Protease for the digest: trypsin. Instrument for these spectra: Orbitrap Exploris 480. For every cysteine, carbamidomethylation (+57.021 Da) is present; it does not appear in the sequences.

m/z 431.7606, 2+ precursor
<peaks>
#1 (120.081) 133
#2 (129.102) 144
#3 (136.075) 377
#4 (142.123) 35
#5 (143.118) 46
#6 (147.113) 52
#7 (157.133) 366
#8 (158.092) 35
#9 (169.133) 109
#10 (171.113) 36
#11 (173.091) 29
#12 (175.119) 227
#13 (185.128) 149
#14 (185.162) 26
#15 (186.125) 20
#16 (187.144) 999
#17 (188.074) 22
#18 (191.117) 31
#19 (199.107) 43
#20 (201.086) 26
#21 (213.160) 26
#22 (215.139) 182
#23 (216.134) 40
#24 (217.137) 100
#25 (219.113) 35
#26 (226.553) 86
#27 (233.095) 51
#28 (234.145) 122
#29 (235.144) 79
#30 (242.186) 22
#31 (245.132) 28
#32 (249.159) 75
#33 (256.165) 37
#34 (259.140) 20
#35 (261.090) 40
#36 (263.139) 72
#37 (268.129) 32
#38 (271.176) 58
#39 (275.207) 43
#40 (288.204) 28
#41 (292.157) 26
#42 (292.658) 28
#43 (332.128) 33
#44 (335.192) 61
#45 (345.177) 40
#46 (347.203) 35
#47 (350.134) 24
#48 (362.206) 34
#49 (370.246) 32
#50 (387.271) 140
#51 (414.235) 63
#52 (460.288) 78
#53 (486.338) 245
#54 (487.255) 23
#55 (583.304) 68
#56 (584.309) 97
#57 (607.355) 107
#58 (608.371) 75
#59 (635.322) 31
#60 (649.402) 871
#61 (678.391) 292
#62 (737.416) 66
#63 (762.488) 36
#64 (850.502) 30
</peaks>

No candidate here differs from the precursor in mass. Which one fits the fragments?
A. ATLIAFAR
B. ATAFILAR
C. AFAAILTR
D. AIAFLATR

D, i.e. AIAFLATR. A count of matched b and y ions gives 2 for A, 2 for B, 2 for C and 7 for D.

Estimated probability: 98%
Explained peaks:
175.119  y1
347.203  y3
460.288  y4
607.355  y5
678.391  y6
185.128  b2
256.165  b3
158.092  y1-NH3
259.140  y2-NH3
157.133  a2
120.081  immonium F